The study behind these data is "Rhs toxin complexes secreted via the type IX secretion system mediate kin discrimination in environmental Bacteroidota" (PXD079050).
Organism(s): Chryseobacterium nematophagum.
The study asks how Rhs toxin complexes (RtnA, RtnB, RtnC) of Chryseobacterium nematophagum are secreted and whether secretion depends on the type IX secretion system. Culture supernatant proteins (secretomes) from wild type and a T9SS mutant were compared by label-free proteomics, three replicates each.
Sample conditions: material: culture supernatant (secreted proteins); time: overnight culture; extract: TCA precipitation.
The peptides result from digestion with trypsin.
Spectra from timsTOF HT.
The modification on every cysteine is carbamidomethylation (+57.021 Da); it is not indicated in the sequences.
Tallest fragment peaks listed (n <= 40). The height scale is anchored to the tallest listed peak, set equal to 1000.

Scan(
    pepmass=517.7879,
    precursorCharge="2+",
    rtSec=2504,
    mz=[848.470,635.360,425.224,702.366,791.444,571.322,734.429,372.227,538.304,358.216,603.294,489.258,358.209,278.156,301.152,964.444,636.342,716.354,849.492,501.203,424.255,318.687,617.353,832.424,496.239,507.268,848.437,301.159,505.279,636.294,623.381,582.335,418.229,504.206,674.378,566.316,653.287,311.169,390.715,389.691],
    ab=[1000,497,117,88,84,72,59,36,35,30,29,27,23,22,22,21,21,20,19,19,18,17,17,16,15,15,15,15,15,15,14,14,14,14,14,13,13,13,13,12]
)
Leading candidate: SVGGVPIFMK
Estimated confidence: 0.99
Mods: none
Calculated monoisotopic mass: 1033.5630 Da
Precursor error: -1.7 ppm
Share of listed intensity explained: 75%
Cleavages seen: 7 of 9
Precursor neutral mass: 1033.561 Da
Order not fixed by the main ion series: S1-V2, M9-K10
Annotated peaks: 848.470: y8, 635.360: y5, 425.224: y3, 791.444: y7, 734.429: y6, 538.304: y4, 358.216: internal PIF, 489.258: internal PIFM, 278.156: y2, 301.152: b4